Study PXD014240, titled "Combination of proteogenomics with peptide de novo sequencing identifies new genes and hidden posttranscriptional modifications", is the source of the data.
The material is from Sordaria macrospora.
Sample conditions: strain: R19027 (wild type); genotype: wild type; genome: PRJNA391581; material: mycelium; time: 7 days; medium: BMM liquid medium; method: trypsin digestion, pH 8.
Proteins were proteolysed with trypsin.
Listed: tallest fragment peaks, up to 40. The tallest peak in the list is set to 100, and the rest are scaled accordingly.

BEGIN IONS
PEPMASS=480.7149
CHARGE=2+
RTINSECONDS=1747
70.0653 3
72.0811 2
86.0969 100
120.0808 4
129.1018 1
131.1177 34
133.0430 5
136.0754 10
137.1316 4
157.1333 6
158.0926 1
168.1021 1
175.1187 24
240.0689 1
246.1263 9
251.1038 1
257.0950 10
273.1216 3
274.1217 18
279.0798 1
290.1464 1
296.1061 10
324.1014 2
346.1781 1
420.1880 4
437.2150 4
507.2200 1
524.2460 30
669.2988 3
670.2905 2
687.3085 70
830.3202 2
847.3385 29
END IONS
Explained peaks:
* 175.12 = y1+ +R
* 290.15 = y2+ +D
* 437.22 = y3+ +F
* 524.25 = y4+ +S
* 687.31 = y5+ +Y
* 847.34 = y6+ +C(+57.02)
* 274.12 = b2+ +IC(+57.02)
* 158.09 = y1-NH3+
* 273.12 = y2-NH3+
* 420.19 = y3-NH3+
* 507.22 = y4-NH3+
* 669.30 = y5-H2O+
* 830.32 = y6-NH3+
* 246.13 = a2+
* 251.10 = internal-YS
* 296.11 = internal-C(+57.02)Y-CO
* 324.10 = internal-C(+57.02)Y
* 86.10 = Imm-L/I
* 120.08 = Imm-F
* 133.04 = Imm-C(cam)
* 136.08 = Imm-Y
Candidate: IC(+57.02)YSFDR
Conf.: 99%
PTMs: carbamidomethylation on C2; Precursor error: -1.9 ppm; Intensity explained: 83%; Cleavages seen: 6 of 6; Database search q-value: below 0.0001; Precursor neutral mass: 959.415 Da